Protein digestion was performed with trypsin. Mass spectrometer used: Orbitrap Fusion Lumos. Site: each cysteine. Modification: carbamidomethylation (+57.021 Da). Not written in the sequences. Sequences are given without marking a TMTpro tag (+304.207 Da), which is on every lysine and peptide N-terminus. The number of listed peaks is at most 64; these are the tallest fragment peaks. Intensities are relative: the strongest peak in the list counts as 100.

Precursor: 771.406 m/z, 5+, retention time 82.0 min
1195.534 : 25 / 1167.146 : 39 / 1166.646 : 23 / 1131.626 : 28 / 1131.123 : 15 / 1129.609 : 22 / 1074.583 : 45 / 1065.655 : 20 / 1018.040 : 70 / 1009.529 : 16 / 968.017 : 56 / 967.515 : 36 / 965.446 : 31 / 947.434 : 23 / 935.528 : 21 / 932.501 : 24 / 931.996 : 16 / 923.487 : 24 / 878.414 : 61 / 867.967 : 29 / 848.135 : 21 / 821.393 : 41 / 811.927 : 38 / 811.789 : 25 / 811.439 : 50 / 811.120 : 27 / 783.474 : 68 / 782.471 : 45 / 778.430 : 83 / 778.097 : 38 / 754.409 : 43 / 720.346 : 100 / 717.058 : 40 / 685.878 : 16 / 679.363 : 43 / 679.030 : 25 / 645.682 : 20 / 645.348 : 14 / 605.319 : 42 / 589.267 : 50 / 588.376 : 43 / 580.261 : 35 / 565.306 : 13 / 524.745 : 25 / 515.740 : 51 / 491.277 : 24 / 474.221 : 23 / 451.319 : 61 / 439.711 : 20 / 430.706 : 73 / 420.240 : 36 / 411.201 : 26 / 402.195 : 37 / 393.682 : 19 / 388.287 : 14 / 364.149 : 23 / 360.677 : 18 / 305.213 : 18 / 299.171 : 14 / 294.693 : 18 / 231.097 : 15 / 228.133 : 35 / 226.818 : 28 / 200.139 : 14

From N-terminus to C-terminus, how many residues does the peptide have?
Residues: 30.

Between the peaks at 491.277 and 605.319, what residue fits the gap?
Measured gap 114.042 versus residue mass 114.043: a match to asparagine (N).

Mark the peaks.
720.346 (b4+), 778.430 (y18+++ M+1), 1018.040 (y15++), 451.319 (y1+), 878.414 (b6+), 968.017 (y14++ M+1), 1074.583 (y16++), 588.376 (y2+), 754.409 (y10++), 679.363 (y15+++ M+1), 605.319 (b3+), 821.393 (b5+), 1167.146 (y18++ M+1), 778.097 (y18+++), 967.515 (y14++), 420.240 (b1+), 228.133 (internal-VQ), 965.446 (b7+), 867.967 (y12++), 1131.626 (y17++ M+1), 811.120 (y19+++), 679.030 (y15+++), 1195.534 (b9+), 923.487 (y13-NH3++), 491.277 (b2+), 932.501 (y13++ M+1), 1166.646 (y18++), 947.434 (b7-H2O+), 1129.609 (y7+), 935.528 (y5+), 645.682 (y14+++ M+1), 294.693 (y2++), 305.213 (cleaved tag), 931.996 (y13++), 685.878 (y9++), 1009.529 (y15-NH3++), 231.097 (internal-TE), 1131.123 (y17++), 299.171 (internal-QVA), 200.139 (internal-VQ-CO), 645.348 (y14+++), 565.306 (y7++)

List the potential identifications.
DANDTGSTEVQVALLTAQINHLQGHFAEHK (confidence 0.99)

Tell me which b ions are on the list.
b1, b2, b3, b4, b5, b6, b7 and b9.

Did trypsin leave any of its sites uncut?
No.

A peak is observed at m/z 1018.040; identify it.
m/z 1018.040 corresponds to y15++, i.e. the last 15 residues (TAQINHLQGHFAEHK), charge 2+.